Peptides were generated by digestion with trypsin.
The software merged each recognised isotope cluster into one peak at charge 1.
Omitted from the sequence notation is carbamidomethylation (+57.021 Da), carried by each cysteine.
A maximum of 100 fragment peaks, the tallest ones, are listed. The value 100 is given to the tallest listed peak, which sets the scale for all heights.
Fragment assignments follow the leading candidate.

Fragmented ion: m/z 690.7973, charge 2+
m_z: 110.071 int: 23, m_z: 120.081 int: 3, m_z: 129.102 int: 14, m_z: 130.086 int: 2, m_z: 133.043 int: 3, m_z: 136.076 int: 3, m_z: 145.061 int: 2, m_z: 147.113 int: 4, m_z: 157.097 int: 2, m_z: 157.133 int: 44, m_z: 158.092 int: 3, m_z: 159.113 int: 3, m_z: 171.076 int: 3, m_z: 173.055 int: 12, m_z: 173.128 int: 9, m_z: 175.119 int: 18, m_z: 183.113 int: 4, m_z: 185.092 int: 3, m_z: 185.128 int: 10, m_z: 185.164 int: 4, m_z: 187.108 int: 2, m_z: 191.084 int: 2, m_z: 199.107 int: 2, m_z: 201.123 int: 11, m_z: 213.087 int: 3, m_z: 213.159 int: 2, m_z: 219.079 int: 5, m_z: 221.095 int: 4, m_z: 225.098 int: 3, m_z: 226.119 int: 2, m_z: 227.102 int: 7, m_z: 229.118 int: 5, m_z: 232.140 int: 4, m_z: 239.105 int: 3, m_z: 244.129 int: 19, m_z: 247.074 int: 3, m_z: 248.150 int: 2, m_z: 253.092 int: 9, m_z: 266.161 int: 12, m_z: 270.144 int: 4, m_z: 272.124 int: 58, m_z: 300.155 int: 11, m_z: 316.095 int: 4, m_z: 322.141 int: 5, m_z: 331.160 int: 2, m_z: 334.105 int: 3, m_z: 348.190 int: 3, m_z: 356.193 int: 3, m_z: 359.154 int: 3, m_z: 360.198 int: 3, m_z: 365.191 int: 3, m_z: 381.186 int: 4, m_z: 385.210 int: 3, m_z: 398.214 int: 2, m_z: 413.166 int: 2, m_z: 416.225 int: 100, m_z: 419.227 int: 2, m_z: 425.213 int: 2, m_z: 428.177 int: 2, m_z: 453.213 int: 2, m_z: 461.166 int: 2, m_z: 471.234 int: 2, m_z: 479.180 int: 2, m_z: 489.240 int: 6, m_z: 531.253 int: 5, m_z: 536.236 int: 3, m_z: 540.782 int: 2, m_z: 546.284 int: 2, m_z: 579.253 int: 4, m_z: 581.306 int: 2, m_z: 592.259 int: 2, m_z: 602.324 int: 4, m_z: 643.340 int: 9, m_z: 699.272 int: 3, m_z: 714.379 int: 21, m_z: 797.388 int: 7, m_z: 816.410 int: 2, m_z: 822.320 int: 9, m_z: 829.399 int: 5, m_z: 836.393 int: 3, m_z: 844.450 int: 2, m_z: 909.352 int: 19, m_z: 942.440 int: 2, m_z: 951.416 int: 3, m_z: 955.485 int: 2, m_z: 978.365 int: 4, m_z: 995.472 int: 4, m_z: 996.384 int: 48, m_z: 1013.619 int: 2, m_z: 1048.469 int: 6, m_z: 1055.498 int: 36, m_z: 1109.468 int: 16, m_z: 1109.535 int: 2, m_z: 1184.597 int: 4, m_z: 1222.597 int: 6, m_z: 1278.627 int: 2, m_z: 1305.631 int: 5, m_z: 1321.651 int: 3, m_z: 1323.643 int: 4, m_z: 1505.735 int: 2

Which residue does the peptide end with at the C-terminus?
Residue: arginine (R).

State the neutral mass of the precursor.
(m/z − 1.00728) × 2 = 1379.580 Da.

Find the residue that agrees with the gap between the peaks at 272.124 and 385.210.
Observed 113.086, residue mass 113.084, matched to leucine or isoleucine (L/I).

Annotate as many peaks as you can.
129.102 int(GV-CO)
133.043 imm(C(cam))
145.061 a2
157.097 int(GV)
158.092 y1-NH3
173.055 b2
173.128 int(IS-CO)
175.119 y1
183.113 int(IS-H2O)
185.092 int(PS)
185.164 int(VI-CO)
191.084 int(SM-CO)
201.123 int(IS)
213.087 int(DP)
213.159 int(VI)
219.079 int(SM)
232.140 y2
244.129 a3
272.124 b3
385.210 b4
398.214 y4-H2O
416.225 y4
531.253 y5
822.320 y7
909.352 y8
978.365 y9-H2O
996.384 y9
1109.468 y10

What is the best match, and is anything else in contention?
DGVISSMCDPSGR
Estimated confidence: confident

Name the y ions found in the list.
y1, y2, y4, y5, y7, y8, y9 and y10.

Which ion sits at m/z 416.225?
The peak at m/z 416.225 is y4: the last 4 residues (PSGR), charge 1+.

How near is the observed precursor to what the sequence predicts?
The calculated m/z comes out at 690.7978, for an error of -0.7 ppm.

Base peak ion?
Identity of m/z 416.225: y4 - the last 4 residues (PSGR), charge 1+.